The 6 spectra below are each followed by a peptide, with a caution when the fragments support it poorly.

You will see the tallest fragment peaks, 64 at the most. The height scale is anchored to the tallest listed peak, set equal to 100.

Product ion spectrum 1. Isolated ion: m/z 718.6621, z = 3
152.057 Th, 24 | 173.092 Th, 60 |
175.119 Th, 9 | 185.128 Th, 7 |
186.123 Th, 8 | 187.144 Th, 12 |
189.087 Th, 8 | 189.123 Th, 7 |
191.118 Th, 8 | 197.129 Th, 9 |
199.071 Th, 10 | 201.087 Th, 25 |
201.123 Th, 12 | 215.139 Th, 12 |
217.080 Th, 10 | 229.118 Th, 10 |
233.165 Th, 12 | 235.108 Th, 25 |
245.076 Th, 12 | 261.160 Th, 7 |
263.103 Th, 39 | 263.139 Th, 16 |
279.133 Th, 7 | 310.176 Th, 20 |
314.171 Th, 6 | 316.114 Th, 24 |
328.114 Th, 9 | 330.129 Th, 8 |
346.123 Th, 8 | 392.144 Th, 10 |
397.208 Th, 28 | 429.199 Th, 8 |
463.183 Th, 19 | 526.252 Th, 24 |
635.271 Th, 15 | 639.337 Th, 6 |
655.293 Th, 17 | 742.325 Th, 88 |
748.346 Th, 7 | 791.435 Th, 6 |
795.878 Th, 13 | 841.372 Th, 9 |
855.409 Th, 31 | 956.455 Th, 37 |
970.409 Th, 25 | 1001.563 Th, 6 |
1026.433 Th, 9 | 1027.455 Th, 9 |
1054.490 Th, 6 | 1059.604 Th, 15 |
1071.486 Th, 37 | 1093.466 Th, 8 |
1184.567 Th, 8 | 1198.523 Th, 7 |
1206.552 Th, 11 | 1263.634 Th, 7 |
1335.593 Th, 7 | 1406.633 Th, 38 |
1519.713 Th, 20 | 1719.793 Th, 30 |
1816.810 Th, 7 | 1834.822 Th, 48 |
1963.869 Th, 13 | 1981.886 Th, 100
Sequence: unassigned

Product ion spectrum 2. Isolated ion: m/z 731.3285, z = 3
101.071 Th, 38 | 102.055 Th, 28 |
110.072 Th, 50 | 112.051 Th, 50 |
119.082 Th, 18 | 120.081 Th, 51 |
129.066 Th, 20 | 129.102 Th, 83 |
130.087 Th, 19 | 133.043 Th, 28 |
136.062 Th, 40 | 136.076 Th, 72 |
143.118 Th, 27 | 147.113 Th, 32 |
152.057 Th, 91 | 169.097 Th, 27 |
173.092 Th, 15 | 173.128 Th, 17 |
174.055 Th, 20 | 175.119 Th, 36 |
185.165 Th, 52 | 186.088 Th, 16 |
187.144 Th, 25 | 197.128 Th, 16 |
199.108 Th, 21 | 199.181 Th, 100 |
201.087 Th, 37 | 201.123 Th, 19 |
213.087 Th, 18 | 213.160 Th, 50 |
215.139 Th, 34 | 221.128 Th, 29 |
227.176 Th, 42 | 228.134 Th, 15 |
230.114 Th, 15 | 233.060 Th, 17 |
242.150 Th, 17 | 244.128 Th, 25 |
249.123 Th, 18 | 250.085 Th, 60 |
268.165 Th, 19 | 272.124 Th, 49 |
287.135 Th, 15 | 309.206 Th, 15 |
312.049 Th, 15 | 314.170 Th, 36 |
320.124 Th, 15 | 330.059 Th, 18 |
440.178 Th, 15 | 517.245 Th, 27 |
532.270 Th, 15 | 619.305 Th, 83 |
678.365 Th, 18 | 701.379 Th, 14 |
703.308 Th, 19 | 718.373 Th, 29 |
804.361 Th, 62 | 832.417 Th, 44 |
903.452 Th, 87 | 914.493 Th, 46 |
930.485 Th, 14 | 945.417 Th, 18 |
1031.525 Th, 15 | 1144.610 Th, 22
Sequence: no reliable match

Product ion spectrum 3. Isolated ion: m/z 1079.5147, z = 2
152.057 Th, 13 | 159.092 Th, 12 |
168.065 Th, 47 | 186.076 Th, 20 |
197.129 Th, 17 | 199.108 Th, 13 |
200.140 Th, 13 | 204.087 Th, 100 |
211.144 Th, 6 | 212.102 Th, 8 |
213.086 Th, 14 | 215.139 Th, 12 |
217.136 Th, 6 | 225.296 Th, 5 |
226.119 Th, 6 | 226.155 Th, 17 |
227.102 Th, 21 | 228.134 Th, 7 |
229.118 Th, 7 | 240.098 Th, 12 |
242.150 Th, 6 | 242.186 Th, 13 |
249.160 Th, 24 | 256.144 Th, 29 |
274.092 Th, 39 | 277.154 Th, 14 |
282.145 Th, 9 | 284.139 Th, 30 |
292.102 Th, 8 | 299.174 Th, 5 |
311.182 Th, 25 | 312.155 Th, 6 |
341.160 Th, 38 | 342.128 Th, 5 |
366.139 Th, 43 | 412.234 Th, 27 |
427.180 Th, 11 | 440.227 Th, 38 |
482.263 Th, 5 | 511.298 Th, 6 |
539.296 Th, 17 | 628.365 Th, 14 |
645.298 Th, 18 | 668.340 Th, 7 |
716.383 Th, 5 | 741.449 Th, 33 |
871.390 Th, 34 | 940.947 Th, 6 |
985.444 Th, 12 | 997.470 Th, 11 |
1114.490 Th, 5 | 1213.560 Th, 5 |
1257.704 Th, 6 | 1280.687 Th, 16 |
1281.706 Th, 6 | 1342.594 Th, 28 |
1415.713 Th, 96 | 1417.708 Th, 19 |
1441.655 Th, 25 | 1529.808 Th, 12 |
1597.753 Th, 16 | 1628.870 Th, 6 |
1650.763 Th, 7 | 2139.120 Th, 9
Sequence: unassigned

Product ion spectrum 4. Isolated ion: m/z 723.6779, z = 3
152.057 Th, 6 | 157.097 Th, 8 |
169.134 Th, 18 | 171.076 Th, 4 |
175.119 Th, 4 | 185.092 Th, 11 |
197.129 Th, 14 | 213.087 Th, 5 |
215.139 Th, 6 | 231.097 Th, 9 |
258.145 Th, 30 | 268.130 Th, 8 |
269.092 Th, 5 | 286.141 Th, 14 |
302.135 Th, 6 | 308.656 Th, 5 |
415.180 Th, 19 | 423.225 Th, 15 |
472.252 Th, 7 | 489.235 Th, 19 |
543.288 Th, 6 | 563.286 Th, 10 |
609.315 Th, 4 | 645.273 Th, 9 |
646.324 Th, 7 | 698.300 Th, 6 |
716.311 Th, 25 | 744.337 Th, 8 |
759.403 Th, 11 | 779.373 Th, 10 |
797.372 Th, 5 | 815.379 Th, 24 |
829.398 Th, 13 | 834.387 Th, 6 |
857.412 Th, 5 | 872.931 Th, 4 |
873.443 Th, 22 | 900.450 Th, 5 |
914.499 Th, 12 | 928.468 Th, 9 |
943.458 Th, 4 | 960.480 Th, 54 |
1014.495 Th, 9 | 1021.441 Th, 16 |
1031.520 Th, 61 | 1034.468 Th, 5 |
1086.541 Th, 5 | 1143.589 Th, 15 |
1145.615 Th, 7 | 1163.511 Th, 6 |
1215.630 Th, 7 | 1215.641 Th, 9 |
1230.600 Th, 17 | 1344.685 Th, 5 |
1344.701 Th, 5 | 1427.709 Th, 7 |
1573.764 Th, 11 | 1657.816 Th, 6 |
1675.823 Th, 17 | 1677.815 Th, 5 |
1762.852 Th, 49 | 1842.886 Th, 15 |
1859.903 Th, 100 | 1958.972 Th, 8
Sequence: unassigned

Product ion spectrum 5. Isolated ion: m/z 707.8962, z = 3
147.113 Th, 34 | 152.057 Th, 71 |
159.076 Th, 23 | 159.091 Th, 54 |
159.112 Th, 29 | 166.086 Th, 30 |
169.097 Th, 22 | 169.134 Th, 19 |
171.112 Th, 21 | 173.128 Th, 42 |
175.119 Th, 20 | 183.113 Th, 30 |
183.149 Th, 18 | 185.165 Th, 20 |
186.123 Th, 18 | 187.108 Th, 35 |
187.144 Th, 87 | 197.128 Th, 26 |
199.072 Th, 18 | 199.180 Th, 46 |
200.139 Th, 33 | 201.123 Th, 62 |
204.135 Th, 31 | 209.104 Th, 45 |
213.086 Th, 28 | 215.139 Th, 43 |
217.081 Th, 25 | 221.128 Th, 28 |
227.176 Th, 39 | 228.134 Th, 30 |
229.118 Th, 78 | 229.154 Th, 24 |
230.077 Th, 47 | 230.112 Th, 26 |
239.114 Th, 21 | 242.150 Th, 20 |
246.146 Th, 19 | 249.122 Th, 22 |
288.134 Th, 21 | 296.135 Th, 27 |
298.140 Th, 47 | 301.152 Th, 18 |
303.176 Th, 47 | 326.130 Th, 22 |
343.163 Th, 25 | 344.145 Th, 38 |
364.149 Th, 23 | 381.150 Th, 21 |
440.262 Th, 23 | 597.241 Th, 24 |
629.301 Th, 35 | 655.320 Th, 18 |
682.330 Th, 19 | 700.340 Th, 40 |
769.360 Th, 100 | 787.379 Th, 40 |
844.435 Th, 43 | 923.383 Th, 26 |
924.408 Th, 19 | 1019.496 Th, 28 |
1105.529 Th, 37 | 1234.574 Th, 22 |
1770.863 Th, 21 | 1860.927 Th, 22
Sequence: no reliable match

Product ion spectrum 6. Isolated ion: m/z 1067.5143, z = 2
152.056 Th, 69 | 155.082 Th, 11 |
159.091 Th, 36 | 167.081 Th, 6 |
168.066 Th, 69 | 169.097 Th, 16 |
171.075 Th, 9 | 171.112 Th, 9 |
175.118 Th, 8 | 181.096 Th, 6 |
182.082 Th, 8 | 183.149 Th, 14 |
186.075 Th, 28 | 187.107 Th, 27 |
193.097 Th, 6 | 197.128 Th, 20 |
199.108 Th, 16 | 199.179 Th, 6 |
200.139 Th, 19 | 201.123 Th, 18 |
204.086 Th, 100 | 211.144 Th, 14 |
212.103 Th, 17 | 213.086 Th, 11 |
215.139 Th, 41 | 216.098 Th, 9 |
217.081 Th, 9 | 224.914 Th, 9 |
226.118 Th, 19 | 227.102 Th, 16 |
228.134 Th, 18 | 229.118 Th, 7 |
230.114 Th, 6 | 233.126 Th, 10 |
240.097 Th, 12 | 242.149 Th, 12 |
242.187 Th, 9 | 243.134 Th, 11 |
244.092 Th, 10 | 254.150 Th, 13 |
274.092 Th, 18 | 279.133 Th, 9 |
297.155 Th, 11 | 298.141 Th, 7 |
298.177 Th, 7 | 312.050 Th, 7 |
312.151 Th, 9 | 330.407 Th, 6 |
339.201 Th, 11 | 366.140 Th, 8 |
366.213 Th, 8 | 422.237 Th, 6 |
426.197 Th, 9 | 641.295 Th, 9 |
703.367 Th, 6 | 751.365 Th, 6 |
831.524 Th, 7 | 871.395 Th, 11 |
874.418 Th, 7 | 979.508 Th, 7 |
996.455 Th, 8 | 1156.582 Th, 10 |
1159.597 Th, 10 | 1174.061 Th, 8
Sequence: none found

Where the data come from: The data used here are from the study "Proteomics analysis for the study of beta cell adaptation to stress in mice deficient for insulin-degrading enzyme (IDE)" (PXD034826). Species: Mus musculus. Digest: trypsin. MS used: timsTOF. Multiply charged fragments may be listed at their singly charged m/z, since the data were charge-deconvoluted.